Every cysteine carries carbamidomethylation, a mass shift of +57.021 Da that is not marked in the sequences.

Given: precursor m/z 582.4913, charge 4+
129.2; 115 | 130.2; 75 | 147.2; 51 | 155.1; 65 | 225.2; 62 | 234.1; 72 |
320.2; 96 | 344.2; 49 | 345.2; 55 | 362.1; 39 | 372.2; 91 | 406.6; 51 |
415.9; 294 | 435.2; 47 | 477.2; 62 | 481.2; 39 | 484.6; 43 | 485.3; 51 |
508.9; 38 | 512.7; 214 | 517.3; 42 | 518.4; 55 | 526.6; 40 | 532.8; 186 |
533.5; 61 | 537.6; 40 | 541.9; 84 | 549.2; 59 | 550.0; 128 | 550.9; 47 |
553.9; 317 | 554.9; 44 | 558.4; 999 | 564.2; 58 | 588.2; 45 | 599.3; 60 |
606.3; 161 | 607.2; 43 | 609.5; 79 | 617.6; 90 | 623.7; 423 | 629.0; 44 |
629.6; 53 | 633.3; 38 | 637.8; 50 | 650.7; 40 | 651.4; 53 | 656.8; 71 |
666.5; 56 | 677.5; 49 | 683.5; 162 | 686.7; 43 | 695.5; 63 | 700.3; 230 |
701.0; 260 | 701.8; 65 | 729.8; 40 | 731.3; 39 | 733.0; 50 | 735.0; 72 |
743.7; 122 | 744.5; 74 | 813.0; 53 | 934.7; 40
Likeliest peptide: S[Phospho]IHDESNFERSDSHEDQSK
Assignment confidence: probable
Other candidates: SIHDES[Phospho]NFERSDSHEDQSK - unlikely
The doubt is over which residue is modified.
Error: +9.7 ppm
Matched intensity: 49%
Bonds covered: 8 of 18
Protein: Coenzyme A biosynthesis protein 3 (CAB3, P36076)
Location: 42-60
Precursor neutral mass: 2325.936 Da
Residues whose order the peaks leave open: S1-N7, F8-D12
Labelled peaks for the leading candidate: y1-H2O = 129.2, y1 = 147.2, y2 = 234.1, b3-H3PO4 = 320.2, y3-H2O = 344.2, y3 = 362.1, y6++ = 372.2, y7++ = 415.9, b4-H3PO4 = 435.2, y4 = 477.2, prec-H3PO4++++ = 558.4, b5-H3PO4 = 564.2, y5 = 606.3, y5 isotope = 607.2, b15+++ = 617.6, b16-H3PO4+++ = 623.7, b12-H3PO4++ = 700.3, y12++ = 733.0, b13-H3PO4++ = 743.7, b16-H3PO4++ = 934.7

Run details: This sample is of Saccharomyces cerevisiae origin. The peptides result from digestion with trypsin. MS instrument: Orbitrap Fusion Lumos. Fragment masses are of low resolution, good to about 0.5 m/z.